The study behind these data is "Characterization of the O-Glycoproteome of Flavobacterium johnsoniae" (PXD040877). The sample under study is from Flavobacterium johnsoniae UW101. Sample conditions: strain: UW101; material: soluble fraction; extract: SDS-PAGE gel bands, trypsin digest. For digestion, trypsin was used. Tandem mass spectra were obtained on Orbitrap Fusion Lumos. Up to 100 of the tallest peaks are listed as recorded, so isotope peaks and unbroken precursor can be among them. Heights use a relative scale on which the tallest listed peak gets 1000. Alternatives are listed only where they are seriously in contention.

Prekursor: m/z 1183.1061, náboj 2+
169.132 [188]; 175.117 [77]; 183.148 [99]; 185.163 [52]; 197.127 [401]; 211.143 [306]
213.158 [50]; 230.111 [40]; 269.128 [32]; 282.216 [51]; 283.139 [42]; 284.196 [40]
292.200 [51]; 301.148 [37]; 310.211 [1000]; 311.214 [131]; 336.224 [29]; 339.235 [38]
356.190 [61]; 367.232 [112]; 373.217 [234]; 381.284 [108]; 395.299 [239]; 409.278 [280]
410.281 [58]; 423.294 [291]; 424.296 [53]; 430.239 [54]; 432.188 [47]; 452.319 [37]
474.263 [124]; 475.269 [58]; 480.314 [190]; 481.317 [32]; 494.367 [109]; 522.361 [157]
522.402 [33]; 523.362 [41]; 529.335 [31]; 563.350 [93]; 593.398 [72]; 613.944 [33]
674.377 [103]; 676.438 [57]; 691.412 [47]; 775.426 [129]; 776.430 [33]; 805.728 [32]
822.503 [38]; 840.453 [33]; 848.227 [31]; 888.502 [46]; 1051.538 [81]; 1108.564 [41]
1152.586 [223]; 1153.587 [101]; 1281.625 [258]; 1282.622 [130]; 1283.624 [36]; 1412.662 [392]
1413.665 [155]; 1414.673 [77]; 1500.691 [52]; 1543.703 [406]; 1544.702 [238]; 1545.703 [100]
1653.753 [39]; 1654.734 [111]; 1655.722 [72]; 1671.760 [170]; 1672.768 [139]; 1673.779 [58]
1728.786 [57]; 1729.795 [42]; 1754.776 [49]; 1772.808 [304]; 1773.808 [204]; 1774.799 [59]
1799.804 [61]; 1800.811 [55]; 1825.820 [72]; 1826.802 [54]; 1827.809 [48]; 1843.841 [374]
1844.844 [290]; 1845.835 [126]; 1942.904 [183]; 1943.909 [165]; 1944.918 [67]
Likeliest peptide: IPVIVATQMM(ox)ETM(ox)ITSLTPTR
How sure: 0.99
Precursor mass error: -5.3 ppm; Intensity explained: 81%; Source protein: Pyruvate kinase (Fjoh_1141, A5FKV1); Position in protein: 274-294; Species: Flavobacterium johnsoniae; Stretches of unproven order: I1-P2, M10-M13, S16-L17, P19-T20
Assigned peaks: 169.132 = int PV-CO, 175.117 = y1, 183.148 = a2, 185.163 = int VI-CO, 197.127 = int PV, 211.143 = b2, 213.158 = int VI, 230.111 = int TQ, 282.216 = a3, 283.139 = int ATQ-H2O, 284.196 = int IVA, 292.200 = b3-H2O, 301.148 = int ATQ, 310.211 = b3, 311.214 = b3 M+1, 356.190 = y3-NH3, 373.217 = y3, 395.299 = a4, 409.278 = int PVIV, 410.281 = int PVIV M+1, 423.294 = b4, 424.296 = b4 M+1, 432.188 = int ATQM, 474.263 = y4, 475.269 = y4 M+1, 480.314 = int PVIVA, 481.317 = int PVIVA M+1, 494.367 = a5, 522.361 = b5, 523.362 = b5 M+1, 593.398 = b6, 674.377 = y6, 676.438 = b7-H2O, 775.426 = y7, 776.430 = y7 M+1, 822.503 = b8, 888.502 = y8, 1412.662 = y12, 1413.665 = y12 M+1, 1414.673 = y12 M+2, 1543.703 = y13, 1544.702 = y13 M+1, 1545.703 = y13 M+2, 1653.753 = y14-H2O, 1654.734 = y14-NH3, 1671.760 = y14, 1672.768 = y14 M+1, 1673.779 = y14 M+2, 1772.808 = y15, 1773.808 = y15 M+1, 1774.799 = y15 M+2, 1825.820 = y16-H2O, 1843.841 = y16, 1844.844 = y16 M+1, 1845.835 = y16 M+2, 1942.904 = y17, 1943.909 = y17 M+1, 1944.918 = y17 M+2